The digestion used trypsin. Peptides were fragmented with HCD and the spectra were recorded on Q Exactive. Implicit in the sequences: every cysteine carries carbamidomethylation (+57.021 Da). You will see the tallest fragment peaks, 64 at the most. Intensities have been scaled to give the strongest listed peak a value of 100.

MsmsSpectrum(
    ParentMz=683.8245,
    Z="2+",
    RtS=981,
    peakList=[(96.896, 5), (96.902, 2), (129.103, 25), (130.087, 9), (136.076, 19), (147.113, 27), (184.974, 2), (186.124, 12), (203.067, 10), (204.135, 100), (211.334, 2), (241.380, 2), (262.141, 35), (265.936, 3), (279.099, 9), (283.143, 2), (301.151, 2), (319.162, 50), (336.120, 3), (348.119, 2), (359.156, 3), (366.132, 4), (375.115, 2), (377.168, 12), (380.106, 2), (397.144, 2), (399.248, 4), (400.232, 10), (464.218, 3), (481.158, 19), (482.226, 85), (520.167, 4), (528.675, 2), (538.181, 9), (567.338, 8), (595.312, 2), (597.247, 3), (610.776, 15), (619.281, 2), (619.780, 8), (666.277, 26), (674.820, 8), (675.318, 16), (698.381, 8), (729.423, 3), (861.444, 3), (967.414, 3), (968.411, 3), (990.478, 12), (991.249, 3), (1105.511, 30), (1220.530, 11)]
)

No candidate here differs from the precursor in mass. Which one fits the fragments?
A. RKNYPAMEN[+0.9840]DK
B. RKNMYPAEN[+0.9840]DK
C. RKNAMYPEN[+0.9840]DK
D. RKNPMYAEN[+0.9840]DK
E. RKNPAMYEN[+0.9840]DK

Best fit: E
b and y ion matches: 10 for A, 10 for B, 10 for C, 10 for D and 12 for E.

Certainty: high
Fragment annotation: y1 at 147.113 | y2 at 262.141 | y3 at 377.168 | y8 at 968.411 | b3 at 399.248 | b5 at 567.338 | b6 at 698.381 | b7 at 861.444 | b8 at 990.478 | b9 at 1105.511 | b10 at 1220.530 | b10 2+ at 610.776 | y1-H2O at 129.103 | y1-NH3 at 130.087 | y3-H2O at 359.156 | precursor-H2O 2+ at 674.820 | precursor-NH3 2+ at 675.318 | NPA internal at 283.143 | imm Y at 136.076